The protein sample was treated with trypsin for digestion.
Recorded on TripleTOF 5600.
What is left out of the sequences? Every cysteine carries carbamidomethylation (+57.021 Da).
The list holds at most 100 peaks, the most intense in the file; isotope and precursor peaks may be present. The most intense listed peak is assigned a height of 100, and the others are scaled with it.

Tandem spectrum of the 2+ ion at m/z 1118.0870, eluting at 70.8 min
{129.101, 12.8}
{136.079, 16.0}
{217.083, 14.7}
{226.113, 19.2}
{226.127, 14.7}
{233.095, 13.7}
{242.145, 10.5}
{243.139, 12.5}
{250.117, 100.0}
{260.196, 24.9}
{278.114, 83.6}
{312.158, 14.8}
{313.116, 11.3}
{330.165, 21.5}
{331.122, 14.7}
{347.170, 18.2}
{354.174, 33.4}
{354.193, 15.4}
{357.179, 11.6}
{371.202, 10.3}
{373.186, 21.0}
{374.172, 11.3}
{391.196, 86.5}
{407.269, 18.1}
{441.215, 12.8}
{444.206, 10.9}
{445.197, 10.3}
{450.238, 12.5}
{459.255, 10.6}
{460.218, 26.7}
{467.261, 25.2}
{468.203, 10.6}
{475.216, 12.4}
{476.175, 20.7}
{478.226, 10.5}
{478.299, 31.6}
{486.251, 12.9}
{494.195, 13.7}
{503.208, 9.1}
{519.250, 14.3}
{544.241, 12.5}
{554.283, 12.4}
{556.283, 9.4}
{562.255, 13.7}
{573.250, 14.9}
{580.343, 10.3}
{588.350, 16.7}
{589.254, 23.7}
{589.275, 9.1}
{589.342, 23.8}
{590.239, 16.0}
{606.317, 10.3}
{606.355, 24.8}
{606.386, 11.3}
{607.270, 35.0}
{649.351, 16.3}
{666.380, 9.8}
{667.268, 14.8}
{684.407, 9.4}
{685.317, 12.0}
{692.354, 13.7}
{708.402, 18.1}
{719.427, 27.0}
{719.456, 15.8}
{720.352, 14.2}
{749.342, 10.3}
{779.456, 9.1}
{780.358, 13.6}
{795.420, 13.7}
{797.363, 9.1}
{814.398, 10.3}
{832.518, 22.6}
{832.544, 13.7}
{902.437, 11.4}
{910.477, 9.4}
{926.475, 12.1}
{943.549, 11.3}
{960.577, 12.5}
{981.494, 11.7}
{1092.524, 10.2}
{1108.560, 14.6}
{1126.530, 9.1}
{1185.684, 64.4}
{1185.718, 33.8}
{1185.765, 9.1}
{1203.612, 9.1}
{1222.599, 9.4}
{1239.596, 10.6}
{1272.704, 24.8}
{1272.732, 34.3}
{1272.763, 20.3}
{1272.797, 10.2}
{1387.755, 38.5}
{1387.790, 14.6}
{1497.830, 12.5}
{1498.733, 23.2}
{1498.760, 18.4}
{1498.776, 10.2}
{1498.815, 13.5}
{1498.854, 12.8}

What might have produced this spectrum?
NYISEIQDSPQQLLQAFLK
Assignment confidence: 0.99
Alternative assignments: none

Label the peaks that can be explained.
260.196 is y2; 407.269 is y3; 478.299 is y4; 606.355 is y5; 719.456 is y6; 832.518 is y7; 960.577 is y8; 1185.684 is y10; 1272.732 is y11; 1387.755 is y12; 278.114 is b2; 391.196 is b3; 478.226 is b4; 607.270 is b5; 720.352 is b6; 129.101 is y1-H2O; 589.342 is y5-NH3; 943.549 is y8-NH3; 1497.830 is y13-H2O; 1498.776 is y13-NH3; 373.186 is b3-H2O; 374.172 is b3-NH3; 460.218 is b4-H2O; 589.254 is b5-H2O; 590.239 is b5-NH3; 1498.733 is b13-H2O; 250.117 is a2; 692.354 is a6; 217.083 is internal SE; 330.165 is internal ISE; 331.122 is internal QDS; 347.170 is internal QAF; 354.174 is internal PQQ; 444.206 is internal IQDS; 467.261 is internal PQQL; 580.343 is internal PQQLL; 708.402 is internal PQQLLQ; 136.079 is imm Y

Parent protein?
Cytoplasmic dynein 2 heavy chain 1 (Dync2h1, Q45VK7), residues 405 to 423.

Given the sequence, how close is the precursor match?
Theoretical m/z = 1118.0864, thus error = +0.5 ppm.